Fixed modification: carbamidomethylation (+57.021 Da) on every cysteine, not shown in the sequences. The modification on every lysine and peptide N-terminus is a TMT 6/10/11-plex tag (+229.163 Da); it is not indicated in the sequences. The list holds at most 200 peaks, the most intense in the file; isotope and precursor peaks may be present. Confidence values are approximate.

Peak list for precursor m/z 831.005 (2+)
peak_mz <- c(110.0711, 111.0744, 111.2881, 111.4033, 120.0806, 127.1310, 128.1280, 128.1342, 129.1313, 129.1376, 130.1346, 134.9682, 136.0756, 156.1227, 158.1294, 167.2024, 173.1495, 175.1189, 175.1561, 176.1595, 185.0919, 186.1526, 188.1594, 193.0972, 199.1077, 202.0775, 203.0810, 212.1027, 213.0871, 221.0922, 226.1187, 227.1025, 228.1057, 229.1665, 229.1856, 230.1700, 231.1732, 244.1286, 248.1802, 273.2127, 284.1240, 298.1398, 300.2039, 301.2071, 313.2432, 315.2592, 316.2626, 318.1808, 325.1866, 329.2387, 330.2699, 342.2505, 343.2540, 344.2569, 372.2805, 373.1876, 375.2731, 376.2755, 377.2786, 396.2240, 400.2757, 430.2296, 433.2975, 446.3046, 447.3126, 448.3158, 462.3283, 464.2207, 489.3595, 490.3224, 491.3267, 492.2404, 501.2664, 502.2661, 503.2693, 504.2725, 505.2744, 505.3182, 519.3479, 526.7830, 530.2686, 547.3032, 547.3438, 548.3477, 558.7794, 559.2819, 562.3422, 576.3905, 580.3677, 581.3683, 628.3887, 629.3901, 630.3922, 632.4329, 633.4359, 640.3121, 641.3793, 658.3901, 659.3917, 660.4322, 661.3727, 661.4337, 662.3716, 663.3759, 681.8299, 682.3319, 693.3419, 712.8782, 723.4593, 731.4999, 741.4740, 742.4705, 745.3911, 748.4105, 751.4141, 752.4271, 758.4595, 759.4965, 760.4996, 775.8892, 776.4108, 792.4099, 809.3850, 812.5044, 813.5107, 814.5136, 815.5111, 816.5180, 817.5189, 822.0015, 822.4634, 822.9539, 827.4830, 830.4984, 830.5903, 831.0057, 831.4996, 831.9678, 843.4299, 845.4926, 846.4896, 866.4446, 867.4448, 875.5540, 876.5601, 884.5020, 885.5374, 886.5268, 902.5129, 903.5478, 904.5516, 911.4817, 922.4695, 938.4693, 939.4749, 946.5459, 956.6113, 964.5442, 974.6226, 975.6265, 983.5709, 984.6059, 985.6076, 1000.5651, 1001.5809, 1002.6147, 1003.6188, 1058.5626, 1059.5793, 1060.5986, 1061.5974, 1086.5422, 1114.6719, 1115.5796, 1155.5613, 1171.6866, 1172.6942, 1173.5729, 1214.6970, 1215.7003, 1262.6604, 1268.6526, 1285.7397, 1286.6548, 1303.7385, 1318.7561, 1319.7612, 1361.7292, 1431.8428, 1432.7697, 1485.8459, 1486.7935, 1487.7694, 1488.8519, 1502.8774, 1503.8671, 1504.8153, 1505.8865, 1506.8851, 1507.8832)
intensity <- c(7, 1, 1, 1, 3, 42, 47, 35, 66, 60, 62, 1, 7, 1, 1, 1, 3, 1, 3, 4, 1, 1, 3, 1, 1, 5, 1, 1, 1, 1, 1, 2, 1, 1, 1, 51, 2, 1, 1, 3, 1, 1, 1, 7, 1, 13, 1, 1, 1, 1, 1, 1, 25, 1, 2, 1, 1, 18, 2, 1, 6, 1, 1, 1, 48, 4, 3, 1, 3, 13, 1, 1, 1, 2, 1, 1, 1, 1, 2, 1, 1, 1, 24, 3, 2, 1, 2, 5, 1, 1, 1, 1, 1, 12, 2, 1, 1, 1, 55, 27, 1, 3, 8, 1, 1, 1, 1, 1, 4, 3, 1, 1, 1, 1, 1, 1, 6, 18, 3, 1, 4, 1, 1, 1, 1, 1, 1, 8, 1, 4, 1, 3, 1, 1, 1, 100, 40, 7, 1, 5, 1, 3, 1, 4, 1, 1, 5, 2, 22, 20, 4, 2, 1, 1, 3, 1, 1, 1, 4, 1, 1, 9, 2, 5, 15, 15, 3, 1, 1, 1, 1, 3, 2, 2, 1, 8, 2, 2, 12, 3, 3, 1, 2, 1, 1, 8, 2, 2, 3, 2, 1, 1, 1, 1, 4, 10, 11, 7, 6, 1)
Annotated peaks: 120.0806 is immonium F, 127.1310 is reporter ion, 128.1280 is reporter ion, 128.1342 is reporter ion, 129.1313 is reporter ion, 129.1376 is reporter ion, 130.1346 is reporter ion, 185.0919 is int. PD-CO, 213.0871 is int. PD, 226.1187 is int. VGS-H2O, 230.1700 is whole tag, 231.1732 is whole tag iso1, 244.1286 is int. VGS, 284.1240 is int. PDA, 315.2592 is a1+, 316.2626 is a1+ iso1, 318.1808 is int. FGI, 343.2540 is b1+, 344.2569 is b1+ iso1, 376.2755 is y1+, 377.2786 is y1+ iso1, 447.3126 is y2+, 448.3158 is y2+ iso1, 462.3283 is a2+, 490.3224 is b2+, 491.3267 is b2+ iso1, 519.3479 is a3+, 547.3438 is b3+, 548.3477 is b3+ iso1, 562.3422 is y3+, 632.4329 is a4+, 633.4359 is a4+ iso1, 641.3793 is y4-H2O+, 659.3917 is y4+, 660.4322 is b4+, 661.4337 is b4+ iso1, 731.4999 is a5+, 758.4595 is y5+, 759.4965 is b5+, 760.4996 is b5+ iso1, 816.5180 is b6+, 817.5189 is b6+ iso1, 822.0015 is p-H2O++, 827.4830 is y6-H2O+, 831.0057 is p++, 845.4926 is y6+, 846.4896 is y6+ iso1, 875.5540 is a7+, 876.5601 is a7+ iso1, 884.5020 is y7-H2O+, 885.5374 is b7-H2O+, 902.5129 is y7+, 903.5478 is b7+, 904.5516 is b7+ iso1, 974.6226 is a8+, 975.6265 is a8+ iso1, 983.5709 is y8-H2O+, 984.6059 is b8-H2O+, 985.6076 is b8-H2O+ iso1, 1001.5809 is y8+, 1002.6147 is b8+, 1003.6188 is b8+ iso1, 1114.6719 is y9+, 1171.6866 is y10+, 1172.6942 is y10+ iso1, 1214.6970 is b10+, 1215.7003 is b10+ iso1, 1285.7397 is b11+, 1318.7561 is y11+, 1319.7612 is y11+ iso1
Interpretation: LFGIVGSVPDAK [confident]
Modifications: only the fixed ones
Calculated mass: 1659.9965 Da
Matched intensity: 77%
Neutral mass: 1659.995 Da
Stretches of unproven order: none

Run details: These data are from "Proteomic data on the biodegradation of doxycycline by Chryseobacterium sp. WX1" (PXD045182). The material is from Chryseobacterium sp. P567. Recorded for this sample: strain: WX1; material: cells; time: 24 h; medium: doxycycline degradation medium. Digestion was done with trypsin. The spectra come from Orbitrap Exploris 480, and fragmentation was by HCD.